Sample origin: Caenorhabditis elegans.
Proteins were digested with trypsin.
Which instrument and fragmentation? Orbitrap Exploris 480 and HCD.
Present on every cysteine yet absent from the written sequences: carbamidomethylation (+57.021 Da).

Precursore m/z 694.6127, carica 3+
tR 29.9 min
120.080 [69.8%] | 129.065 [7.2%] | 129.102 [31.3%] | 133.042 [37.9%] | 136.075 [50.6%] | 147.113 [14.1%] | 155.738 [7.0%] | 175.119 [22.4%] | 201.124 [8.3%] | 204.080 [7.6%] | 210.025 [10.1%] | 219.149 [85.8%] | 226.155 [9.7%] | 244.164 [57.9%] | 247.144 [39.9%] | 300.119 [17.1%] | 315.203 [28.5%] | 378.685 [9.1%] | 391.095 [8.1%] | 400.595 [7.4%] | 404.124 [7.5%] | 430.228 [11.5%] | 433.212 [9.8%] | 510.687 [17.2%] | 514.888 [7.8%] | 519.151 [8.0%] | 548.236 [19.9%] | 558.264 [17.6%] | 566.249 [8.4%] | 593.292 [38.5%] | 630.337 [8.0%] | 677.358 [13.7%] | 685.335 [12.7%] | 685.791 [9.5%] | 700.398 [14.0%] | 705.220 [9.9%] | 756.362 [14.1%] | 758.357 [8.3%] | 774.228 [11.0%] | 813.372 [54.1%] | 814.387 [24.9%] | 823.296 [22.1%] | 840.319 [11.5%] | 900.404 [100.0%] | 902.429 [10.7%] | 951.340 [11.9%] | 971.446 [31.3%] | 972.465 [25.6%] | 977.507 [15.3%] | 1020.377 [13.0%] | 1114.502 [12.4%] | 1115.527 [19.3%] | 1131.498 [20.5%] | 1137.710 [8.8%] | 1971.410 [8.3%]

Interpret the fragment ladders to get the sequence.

For precursor m/z 694.6127 and charge 3+: neutral mass 2080.816 Da.

Here is the y series, read from the C-terminus and starting from water plus a proton (19.018):
y1 147.113: +128.095 = K
y2 244.164: +97.051 = P
y3 315.203: +71.039 = A
y4 430.228: +115.025 = D
y5 593.292: +163.064 = Y
y6 756.362: +163.070 = Y
y7 813.372: +57.010 = G
y8 900.404: +87.032 = S
y9 971.446: +71.042 = A
Beyond the last y ion, up to the whole peptide (MH+): 1110.38 = a gap (residues unknown)

Beginning at a proton (1.007), read the b ions from the N-terminus:
b2 247.144: +246.137 = maybe F + V; order not shown
b ion 433.212: +186.068 = maybe W, or A + D, or E + G; order not shown
b ion 548.236: +115.024 = D
b ion 823.296: +275.060 = maybe C(+57.02) + D; order not shown
b ion 951.340: +128.044 = Q

Across the two ladders, b 951.340 to the complement of y 971.446: 160.04 = C(+57.02)

Combined: [246.137 Da][186.068 Da]D[275.060 Da]QCASGYYDAPK. These steps give only the mass of each gap.

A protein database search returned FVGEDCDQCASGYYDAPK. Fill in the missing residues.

- FV: calculated 246.137, observed 246.137
- GE: calculated 186.064, observed 186.068
- C[+57.0215]D: calculated 275.058, observed 275.060
Peptide mass: 2080.814 Da (calculated).

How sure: near certain
Annotated peaks: 120.080 imm. F; 129.102 y1-H2O; 133.042 imm. C(cam); 136.075 imm. Y; 147.113 y1; 219.149 a2; 226.155 y2-H2O; 244.164 y2; 247.144 b2; 315.203 y3; 378.685 y6++; 391.095 internal DCD; 404.124 internal CDQ; 430.228 y4; 433.212 b4; 519.151 internal DCDQ; 548.236 b5; 566.249 y10++; 593.292 y5; 756.362 y6; 813.372 y7; 823.296 b7; 900.404 y8; 951.340 b8; 971.446 y9; 1131.498 y10